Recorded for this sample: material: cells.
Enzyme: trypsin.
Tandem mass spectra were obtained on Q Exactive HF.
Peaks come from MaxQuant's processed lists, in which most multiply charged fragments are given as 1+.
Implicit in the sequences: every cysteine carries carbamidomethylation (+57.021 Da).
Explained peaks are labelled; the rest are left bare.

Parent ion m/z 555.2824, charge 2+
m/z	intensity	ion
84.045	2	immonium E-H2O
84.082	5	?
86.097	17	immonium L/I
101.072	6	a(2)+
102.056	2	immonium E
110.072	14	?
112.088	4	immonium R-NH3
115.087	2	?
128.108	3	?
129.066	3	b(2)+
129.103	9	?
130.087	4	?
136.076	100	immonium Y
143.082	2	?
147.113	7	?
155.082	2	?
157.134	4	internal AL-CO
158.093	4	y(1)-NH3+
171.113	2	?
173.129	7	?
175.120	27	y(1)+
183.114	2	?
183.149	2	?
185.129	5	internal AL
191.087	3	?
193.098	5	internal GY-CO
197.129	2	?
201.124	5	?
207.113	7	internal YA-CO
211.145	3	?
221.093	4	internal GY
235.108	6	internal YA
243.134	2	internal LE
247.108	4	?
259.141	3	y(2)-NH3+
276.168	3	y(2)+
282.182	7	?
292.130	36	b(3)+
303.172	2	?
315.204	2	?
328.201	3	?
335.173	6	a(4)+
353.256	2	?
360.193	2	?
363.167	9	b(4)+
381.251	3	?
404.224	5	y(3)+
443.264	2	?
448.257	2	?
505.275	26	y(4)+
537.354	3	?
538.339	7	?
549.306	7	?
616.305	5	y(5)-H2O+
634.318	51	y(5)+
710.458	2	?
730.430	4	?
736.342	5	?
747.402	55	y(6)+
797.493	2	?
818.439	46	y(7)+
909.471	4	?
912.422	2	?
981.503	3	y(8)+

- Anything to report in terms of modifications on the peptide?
  No, none to report.

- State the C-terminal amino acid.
  It is arginine (R).

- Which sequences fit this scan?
  1) AGYALETQTR [very strong]

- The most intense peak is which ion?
  It is immonium Y at m/z 136.076: the immonium ion of tyrosine.